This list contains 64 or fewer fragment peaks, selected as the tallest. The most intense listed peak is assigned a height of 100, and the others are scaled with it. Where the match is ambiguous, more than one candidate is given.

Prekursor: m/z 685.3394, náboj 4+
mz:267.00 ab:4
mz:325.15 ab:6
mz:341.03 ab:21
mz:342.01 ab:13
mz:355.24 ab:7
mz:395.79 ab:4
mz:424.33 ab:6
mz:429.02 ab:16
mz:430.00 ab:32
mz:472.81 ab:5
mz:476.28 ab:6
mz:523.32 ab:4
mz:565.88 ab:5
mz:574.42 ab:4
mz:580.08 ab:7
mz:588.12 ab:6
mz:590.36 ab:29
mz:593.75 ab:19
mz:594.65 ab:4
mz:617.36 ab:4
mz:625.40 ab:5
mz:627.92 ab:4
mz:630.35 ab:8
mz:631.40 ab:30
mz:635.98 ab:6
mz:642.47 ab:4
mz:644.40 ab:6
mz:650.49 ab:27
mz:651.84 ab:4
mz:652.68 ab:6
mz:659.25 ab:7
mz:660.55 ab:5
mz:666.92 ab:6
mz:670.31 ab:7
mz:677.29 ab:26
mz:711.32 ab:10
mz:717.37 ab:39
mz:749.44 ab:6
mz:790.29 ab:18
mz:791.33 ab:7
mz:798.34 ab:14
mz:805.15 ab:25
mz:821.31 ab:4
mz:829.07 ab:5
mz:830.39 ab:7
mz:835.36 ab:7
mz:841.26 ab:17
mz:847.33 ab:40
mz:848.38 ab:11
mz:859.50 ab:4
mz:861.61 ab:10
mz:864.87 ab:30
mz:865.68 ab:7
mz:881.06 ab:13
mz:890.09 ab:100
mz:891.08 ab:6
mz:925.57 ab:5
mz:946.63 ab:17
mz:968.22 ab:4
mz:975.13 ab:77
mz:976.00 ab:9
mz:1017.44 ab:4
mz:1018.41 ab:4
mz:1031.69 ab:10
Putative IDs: {"DKKEDDNVTITGYELGLGLSNEEAK": "99%"}
Mods: none | Elemental formula: C116H188N30O46 | Theoretical neutral mass: 2737.3294 Da | Error: -0.3 ppm | Intensity explained: 68% | Protein: Serine/threonine-protein kinase BLUS1 (BLUS1, O23304) | Organism: Arabidopsis thaliana | Neutral mass: 2737.328 Da | Stretches of unproven order: D1-E14
Peak assignments: 355.24 (b3-17) | 476.28 (y4) | 590.36 (y5) | 593.75 (b16^3) | 630.35 (y12^2 or b11^2) | 631.40 (b17^3) | 650.49 (b18^3 or b12-17^2) | 677.29 (y6) | 717.37 (b20^3) | 790.29 (y7) | 791.33 (y7 isotope) | 798.34 (b22^3) | 805.15 (b14^2) | 830.39 (y8-17) | 841.26 (b23^3) | 847.33 (y8) | 848.38 (y8 isotope) | 861.61 (b15^2) | 864.87 (b24^3) | 881.06 (b16-18^2) | 890.09 (b16^2) | 946.63 (b17^2) | 975.13 (b18^2) | 1017.44 (y10) | 1031.69 (b19^2)

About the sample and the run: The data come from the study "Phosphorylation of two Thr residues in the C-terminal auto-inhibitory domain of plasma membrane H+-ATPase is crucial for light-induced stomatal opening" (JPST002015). The sample material stems from Arabidopsis thaliana. Recorded for this sample: material: guard cell protoplasts; extract: phosphopeptides (HAMMOC enrichment). Enzymatic digestion was performed using trypsin. Instrument = LTQ Orbitrap. MS2 resolution: low (0.5 m/z tolerance).